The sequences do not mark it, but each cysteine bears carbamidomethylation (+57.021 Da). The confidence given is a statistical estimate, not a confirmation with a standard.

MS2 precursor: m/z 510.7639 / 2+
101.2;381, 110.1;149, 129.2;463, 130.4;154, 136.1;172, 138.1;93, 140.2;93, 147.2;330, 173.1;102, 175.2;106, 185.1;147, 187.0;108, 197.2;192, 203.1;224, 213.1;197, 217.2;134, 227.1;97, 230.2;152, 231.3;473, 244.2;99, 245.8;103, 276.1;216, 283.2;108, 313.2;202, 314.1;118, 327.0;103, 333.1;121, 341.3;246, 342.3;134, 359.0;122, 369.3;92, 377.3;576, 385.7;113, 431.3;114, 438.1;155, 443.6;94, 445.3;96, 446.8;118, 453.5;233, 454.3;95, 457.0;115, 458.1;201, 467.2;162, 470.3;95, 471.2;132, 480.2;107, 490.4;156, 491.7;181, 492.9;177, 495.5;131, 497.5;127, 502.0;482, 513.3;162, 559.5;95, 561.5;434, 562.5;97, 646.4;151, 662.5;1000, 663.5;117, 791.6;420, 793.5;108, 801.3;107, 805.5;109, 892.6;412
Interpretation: GATETAITEK
Reliability: 99%
Competing matches: none found
Modifications: none | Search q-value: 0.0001 | Species: Deinococcus radiodurans | Order not shown by the fragments: G1-A2, T8-E9
Labelled peaks:
101.2;381 [a2], 110.1;149 [?], 129.2;463 [b2], 130.4;154 [?], 136.1;172 [?], 138.1;93 [?], 140.2;93 [?], 147.2;330 [y1], 173.1;102 [?], 175.2;106 [?], 185.1;147 [?], 187.0;108 [?], 197.2;192 [?], 203.1;224 [?], 213.1;197 [?], 217.2;134 [?], 227.1;97 [?], 230.2;152 [b3], 231.3;473 [?], 244.2;99 [?], 245.8;103 [?], 276.1;216 [?], 283.2;108 [?], 313.2;202 [?], 314.1;118 [?], 327.0;103 [?], 333.1;121 [?], 341.3;246 [b4-18], 342.3;134 [?], 359.0;122 [?], 369.3;92 [?], 377.3;576 [y3], 385.7;113 [?], 431.3;114 [?], 438.1;155 [?], 443.6;94 [?], 445.3;96 [?], 446.8;118 [y8(2+)], 453.5;233 [?], 454.3;95 [?], 457.0;115 [?], 458.1;201 [?], 467.2;162 [?], 470.3;95 [?], 471.2;132 [?], 480.2;107 [?], 490.4;156 [y4], 491.7;181 [?], 492.9;177 [?], 495.5;131 [?], 497.5;127 [?], 502.0;482 [precursor-18(2+)], 513.3;162 [b6-18], 559.5;95 [?], 561.5;434 [y5], 562.5;97 [y5+i], 646.4;151 [?], 662.5;1000 [y6], 663.5;117 [y6+i], 791.6;420 [y7], 793.5;108 [?], 801.3;107 [?], 805.5;109 [?], 892.6;412 [y8]

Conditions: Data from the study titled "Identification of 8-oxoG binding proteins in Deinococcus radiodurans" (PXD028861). Species of origin: Deinococcus radiodurans R1 = ATCC 13939 = DSM 20539. Recorded for this sample: strain: R1 (ATCC 13939); material: whole-cell lysate; genotype: wild type; treatment: 8-oxoG-modified RNA bait; medium: TGY; time: harvested at OD600 0.8; extract: RNA affinity pull-down eluate. Proteins were cut into peptides with trypsin. For these spectra the fragmentation method was HCD. Fragment masses are of low resolution, good to about 0.5 m/z.